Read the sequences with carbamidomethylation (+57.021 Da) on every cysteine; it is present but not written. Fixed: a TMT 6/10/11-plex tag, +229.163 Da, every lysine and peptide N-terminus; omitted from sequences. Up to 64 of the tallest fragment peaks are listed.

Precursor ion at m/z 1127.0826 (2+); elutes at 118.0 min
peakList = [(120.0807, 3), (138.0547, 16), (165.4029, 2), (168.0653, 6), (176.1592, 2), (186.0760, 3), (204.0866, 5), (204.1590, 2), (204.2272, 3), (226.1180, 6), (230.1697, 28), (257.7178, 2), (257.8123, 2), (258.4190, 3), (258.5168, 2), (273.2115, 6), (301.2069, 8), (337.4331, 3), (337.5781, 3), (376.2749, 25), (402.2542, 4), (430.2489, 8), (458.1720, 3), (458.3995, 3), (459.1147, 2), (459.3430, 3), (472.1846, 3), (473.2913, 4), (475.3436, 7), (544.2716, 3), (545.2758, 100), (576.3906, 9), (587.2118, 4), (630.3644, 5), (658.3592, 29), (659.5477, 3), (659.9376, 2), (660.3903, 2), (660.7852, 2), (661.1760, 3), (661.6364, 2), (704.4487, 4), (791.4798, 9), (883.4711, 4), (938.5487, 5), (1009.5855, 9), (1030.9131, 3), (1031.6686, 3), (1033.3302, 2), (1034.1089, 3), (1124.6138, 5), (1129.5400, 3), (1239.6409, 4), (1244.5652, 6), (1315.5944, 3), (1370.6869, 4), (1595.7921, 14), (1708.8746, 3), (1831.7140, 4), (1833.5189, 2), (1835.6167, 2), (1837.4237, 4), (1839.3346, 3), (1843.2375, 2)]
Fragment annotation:
| m/z | ion |
|---|---|
| 120.0807 | Imm-F |
| 226.1180 | internal-PQ |
| 230.1697 | tag ion |
| 273.2115 | a1+ |
| 301.2069 | b1+ |
| 376.2749 | y1+ |
| 402.2542 | a2+ |
| 430.2489 | b2+ |
| 472.1846 | internal-PQMD |
| 475.3436 | y2+ |
| 545.2758 | b3+ |
| 576.3906 | y3+ |
| 587.2118 | internal-PQMDD |
| 630.3644 | a4+ |
| 658.3592 | b4+ |
| 704.4487 | y4+ |
| 791.4798 | y5+ |
| 883.4711 | b6+ |
| 938.5487 | y6+ |
| 1009.5855 | y7+ |
| 1124.6138 | y8+ |
| 1129.5400 | b8+ |
| 1239.6409 | y9+ |
| 1244.5652 | b9+ |
| 1315.5944 | b10+ |
| 1370.6869 | y10+ |
| 1595.7921 | y12+ |
| 1708.8746 | y13+ |
Candidate peptides:
1. AEDIPQMDDAFSQTVK 90%
PTMs: only the fixed ones; Molecular formula: C92[13C]8H159N21[15N]2O33S; Explained intensity: 73%; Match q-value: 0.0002; Protein match: Myoferlin (Myof, Q69ZN7); Residues: 367-382; Measured neutral mass: 2252.151 Da

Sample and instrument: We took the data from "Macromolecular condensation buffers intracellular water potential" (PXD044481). The biological source of the sample is Mus musculus. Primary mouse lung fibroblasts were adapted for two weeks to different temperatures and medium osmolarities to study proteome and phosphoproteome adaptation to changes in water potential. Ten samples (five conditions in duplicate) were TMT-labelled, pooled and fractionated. Sample details: material: primary lung fibroblasts; tmt channels: control, hypoosmotic, hyperosmotic, low temperature, high temperature (duplicates) mixed in one run. The digest was prepared with trypsin. Run on Q Exactive, fragmented with HCD.